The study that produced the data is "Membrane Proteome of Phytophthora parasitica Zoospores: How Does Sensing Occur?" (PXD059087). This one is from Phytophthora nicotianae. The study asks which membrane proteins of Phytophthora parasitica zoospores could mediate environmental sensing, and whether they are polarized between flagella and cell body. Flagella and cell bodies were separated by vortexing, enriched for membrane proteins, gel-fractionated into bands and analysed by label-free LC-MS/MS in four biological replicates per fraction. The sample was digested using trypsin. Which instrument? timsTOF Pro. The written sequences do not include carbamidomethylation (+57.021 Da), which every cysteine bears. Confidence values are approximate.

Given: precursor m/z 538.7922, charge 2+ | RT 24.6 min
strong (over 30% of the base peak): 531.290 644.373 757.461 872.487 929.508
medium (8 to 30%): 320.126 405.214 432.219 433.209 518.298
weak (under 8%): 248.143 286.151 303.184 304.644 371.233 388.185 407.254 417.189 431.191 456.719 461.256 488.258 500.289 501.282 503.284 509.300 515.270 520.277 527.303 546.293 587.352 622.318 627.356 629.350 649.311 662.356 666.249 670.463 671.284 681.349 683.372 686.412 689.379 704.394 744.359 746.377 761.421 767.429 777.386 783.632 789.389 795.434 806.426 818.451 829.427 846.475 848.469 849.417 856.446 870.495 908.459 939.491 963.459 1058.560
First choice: FGDLIVEQR (confidence 99%)
Mods: none
Formula: C48H77N13O15
Calculated monoisotopic mass: 1075.5662 Da
Matched intensity: 78%
Bonds covered: 6 of 8
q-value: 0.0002
Labelled peaks:
644.373: y_5
531.290: y_4
929.508: y_8
757.461: y_6
872.487: y_7
320.126: b_3
433.209: b_4
405.214: a_4
432.219: y_3
518.298: a_5
546.293: b_5
627.356: b_6-H2O
286.151: y_2-NH3